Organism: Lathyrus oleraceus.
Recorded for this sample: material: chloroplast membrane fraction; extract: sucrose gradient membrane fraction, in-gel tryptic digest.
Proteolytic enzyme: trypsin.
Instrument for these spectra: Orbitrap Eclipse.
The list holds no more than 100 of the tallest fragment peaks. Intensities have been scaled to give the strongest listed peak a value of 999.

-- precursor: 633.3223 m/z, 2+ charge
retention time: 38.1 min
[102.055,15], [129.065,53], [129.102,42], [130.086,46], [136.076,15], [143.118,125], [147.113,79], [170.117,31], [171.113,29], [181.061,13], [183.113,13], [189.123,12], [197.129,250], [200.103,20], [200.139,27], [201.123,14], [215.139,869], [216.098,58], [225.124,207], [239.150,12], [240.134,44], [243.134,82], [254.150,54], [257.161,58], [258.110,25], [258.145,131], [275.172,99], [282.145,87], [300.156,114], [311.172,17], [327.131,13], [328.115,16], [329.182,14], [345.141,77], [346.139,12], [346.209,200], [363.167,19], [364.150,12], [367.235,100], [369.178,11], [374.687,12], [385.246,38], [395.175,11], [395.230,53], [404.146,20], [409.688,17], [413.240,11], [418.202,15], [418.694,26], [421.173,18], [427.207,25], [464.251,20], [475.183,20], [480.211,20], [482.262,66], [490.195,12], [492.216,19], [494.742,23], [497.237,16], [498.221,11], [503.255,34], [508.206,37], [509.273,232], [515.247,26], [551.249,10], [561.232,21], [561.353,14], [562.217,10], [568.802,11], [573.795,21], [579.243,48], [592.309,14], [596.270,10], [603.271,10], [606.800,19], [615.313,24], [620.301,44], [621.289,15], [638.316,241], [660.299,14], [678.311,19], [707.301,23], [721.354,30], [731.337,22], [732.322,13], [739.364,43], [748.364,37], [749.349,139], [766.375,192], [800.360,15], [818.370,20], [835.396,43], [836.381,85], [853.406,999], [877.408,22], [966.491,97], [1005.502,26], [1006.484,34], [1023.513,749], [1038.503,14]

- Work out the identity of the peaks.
  147.113,y1 +K
275.172,y2 +Q
346.209,y3 +A
509.273,y4 +Y
638.316,y5 +E
766.375,y6 +Q
853.406,y7 +S
427.207,y7++
966.491,y8 +L
1023.513,y9 +G
568.802,y10++ +I
243.134,b2 +EI
300.156,b3 +G
413.240,b4 +L
129.102,y1-H2O
130.086,y1-NH3
257.161,y2-H2O
258.145,y2-NH3
329.182,y3-NH3
620.301,y5-H2O
621.289,y5-NH3
748.364,y6-H2O
749.349,y6-NH3
374.687,y6-H2O++
835.396,y7-H2O
836.381,y7-NH3
418.202,y7-H2O++
418.694,y7-NH3++
1005.502,y9-H2O
1006.484,y9-NH3
503.255,y9-H2O++
225.124,b2-H2O
282.145,b3-H2O
395.230,b4-H2O
482.262,b5-H2O
739.364,b7-H2O
102.055,a1
215.139,a2
385.246,a4
143.118,int. IG-CO
171.113,int. IG
183.113,int. LS-H2O
200.103,int. AQ
201.123,int. LS
216.098,int. SQ
258.110,int. QE
327.131,int. SQE-H2O
345.141,int. SQE
346.139,int. EYA-H2O
363.167,int. YAQ
364.150,int. EYA
421.173,int. QEY
508.206,int. SQEY
136.076,Y immonium

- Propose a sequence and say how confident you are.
  EIGLSQEYAQK
Probability correct: 99%

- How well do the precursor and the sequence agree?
  With a calculated m/z of 633.3222, the error comes to +0.1 ppm.